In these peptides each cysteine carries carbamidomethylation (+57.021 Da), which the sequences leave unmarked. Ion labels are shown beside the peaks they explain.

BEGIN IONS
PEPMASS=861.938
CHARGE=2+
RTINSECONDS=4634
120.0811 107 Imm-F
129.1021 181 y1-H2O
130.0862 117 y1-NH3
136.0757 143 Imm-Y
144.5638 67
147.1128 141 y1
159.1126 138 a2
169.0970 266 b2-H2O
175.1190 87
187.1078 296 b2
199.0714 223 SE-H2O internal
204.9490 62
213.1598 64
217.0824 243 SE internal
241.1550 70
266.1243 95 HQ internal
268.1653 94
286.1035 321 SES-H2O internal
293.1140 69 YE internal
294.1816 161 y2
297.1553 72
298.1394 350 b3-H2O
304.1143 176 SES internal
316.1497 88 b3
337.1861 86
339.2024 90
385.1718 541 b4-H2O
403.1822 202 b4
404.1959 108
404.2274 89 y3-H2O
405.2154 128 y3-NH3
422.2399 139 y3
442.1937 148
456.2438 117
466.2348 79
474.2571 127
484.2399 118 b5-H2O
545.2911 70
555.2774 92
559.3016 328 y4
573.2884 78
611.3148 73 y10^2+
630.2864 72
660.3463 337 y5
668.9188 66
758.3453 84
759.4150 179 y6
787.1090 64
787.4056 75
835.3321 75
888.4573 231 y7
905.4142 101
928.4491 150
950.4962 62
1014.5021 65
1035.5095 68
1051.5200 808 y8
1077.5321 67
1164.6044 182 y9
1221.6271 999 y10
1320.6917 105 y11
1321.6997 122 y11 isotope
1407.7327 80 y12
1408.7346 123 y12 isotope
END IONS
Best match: VSESVGIYEVTHQFK, confident
Intensity explained: 76%; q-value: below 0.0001; Species: Dicentrarchus labrax; Neutral mass: 1721.861 Da

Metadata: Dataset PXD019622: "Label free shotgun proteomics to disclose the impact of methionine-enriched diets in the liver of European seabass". Derived from Dicentrarchus labrax. The sample: material: liver; time: 85 days of feeding. Proteins were proteolysed with trypsin. Acquired on Q Exactive.